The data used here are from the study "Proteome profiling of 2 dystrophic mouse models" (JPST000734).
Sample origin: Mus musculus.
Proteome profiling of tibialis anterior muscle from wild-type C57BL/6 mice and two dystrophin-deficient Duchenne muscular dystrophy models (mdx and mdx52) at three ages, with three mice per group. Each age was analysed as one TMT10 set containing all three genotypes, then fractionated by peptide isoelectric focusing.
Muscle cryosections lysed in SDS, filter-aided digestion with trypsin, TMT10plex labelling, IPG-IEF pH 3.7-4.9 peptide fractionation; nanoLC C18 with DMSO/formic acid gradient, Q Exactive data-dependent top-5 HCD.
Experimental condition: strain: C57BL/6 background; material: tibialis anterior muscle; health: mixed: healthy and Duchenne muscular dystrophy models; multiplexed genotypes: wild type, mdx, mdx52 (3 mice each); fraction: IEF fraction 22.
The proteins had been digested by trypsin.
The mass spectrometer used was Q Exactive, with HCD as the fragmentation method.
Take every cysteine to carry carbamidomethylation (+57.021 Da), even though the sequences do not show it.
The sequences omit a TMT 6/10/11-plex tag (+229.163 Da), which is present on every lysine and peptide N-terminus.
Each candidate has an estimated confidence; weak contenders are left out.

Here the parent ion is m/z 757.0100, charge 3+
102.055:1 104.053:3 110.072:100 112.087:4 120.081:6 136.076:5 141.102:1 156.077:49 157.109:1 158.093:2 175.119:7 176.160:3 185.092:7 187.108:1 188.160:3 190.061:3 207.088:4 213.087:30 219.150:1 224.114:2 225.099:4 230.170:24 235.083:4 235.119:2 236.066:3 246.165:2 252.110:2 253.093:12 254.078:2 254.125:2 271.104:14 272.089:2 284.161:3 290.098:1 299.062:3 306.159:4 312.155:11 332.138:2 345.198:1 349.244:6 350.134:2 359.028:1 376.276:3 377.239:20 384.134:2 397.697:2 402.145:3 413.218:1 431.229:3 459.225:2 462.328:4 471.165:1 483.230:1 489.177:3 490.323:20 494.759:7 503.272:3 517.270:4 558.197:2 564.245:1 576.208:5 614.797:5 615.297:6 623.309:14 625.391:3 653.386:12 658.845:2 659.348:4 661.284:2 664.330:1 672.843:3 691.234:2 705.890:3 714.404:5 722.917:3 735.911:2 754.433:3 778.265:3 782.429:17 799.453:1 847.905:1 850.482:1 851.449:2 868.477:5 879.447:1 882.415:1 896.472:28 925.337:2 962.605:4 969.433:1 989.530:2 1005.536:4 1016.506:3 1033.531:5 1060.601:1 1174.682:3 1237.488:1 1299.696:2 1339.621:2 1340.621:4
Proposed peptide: FIYENHPDVFSDSSMDH [0.99]
PTMs: only the fixed ones
Calculated monoisotopic mass: 2267.9996 Da
Mass error: +3.8 ppm
From protein: Myozenin-1 (Myoz1, Q9JK37)
Protein positions: 70-86
Order not shown by the fragments: P7-D8
Fragment ions: 102.06 = immonium E | 104.05 = immonium M | 110.07 = immonium H | 120.08 = immonium F | 136.08 = immonium Y | 156.08 = y1 | 185.09 = internal PD-CO | 213.09 = internal PD | 224.11 = internal NH-CO | 230.17 = whole tag | 235.12 = internal HP | 252.11 = internal NH | 253.09 = y2-H2O | 271.10 = y2 | 272.09 = internal SDS-H2O | 290.10 = internal SDS | 312.16 = internal PDV | 349.24 = a1 | 350.13 = internal FSD | 377.24 = b1 | 384.13 = y3-H2O | 402.15 = y3 | 459.23 = internal PDVF | 462.33 = a2 | 471.17 = y4-H2O | 489.18 = y4 | 490.32 = b2 | 517.27 = b6²⁺ | 558.20 = y5-H2O | 576.21 = y5 | 614.80 = b8-NH3²⁺ | 615.30 = b8-NH3²⁺ iso1 | 623.31 = b8²⁺ | 625.39 = a3 | 653.39 = b3 | 661.28 = internal PDVFSD | 664.33 = b9-NH3²⁺ | 672.84 = b9²⁺ | 691.23 = y6 | 754.43 = a4 | 778.27 = y7 | 782.43 = b4 | 868.48 = a5 | 879.45 = b5-NH3 | 882.42 = b13-NH3²⁺ | 896.47 = b5 | 925.34 = y8 | 1005.54 = a6 | 1016.51 = b6-NH3 | 1033.53 = b6